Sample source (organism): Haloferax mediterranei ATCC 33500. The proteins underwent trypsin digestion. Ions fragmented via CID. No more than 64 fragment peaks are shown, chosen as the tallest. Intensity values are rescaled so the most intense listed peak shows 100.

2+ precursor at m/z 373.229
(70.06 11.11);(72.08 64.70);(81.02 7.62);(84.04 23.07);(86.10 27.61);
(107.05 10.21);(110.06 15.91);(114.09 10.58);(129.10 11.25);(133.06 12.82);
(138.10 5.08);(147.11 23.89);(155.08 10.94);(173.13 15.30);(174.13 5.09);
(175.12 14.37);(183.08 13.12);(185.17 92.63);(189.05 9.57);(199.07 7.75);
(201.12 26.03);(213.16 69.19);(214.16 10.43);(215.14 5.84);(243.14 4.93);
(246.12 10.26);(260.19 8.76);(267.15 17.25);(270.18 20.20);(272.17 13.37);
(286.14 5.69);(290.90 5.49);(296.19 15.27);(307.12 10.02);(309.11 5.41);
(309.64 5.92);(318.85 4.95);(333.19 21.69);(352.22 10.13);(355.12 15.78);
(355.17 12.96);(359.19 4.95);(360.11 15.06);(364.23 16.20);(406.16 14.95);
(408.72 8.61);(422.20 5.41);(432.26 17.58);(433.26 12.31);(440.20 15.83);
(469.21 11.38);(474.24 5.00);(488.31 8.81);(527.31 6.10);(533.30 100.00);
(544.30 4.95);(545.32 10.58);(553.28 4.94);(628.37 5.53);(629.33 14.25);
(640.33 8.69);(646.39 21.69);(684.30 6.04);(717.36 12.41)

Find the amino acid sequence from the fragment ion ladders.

For precursor m/z 373.229 and charge 2+: neutral mass 744.443 Da.

y ions read from the C-terminal end; the starting point is water plus a proton (19.018):
y1 175.12: +156.10 = R
y3 333.19: +158.07 = a gap that fits A + S, or G + T (order open)
y4 432.26: +99.07 = V
y5 533.30: +101.04 = T
y6 646.39: +113.09 = L/I
From the final y ion to the full peptide (MH+): 99.06 = V

Partial sequence: VLTV(158.07 Da)R. Read L as L or I.

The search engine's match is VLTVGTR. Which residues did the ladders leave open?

158.07: GT, 158.069 by calculation
Whole peptide: calculated 744.449 Da, measured 744.443.

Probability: 0.90
Annotation: 533.30 y5; 185.17 a2; 213.16 b2; 72.08 immonium V; 86.10 immonium L/I; 201.12 int(TV); 333.19 y3; 646.39 y6; 432.26 y4; 267.15 y5 2+; 364.23 parent-H2O 2+; 173.13 int(TV-CO); 175.12 y1; 628.37 y6-H2O; 359.19 int(TVGT)